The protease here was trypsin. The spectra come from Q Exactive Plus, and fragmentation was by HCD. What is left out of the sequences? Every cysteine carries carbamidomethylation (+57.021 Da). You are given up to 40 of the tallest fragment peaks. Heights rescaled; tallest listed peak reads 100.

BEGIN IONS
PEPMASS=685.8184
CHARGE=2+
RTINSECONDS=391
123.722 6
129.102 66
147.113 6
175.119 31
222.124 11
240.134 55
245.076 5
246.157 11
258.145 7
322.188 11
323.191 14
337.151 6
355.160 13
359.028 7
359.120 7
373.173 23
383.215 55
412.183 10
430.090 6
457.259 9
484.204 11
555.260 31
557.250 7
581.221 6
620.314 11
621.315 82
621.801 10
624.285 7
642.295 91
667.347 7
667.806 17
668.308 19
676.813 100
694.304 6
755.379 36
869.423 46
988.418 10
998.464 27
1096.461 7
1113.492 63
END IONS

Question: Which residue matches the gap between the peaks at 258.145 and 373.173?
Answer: The step is 115.028; aspartate (D) has residue mass 115.027 and matches it.

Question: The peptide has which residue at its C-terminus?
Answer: Arginine, written R.

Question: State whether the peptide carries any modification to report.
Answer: Negative.

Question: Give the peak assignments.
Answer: y1 +R 175.119, y2 +A 246.157, y3 +H 383.215, y5 +GD 555.260, y6 +S 642.295, y7 +L 755.379, y8 +N 869.423, y9 +E 998.464, y10 +D 1113.492, y10++ 557.250, b2 +EK 258.145, b3 +D 373.173, b9 988.418, y6-H2O 624.285, y10-NH3 1096.461, b2-H2O 240.134, b3-H2O 355.160, b4-H2O 484.204, precursor-H2O++ 676.813, int(DE) 245.076, int(DEN) 359.120

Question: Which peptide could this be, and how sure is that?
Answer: EKDENLSGDHAR
ID confidence: 0.99

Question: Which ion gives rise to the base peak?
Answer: The ion observed at m/z 676.813 is precursor-H2O++. It represents the whole peptide after loss of water.

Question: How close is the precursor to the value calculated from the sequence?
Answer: The error is 0.0 ppm, given a calculated m/z of 685.8184.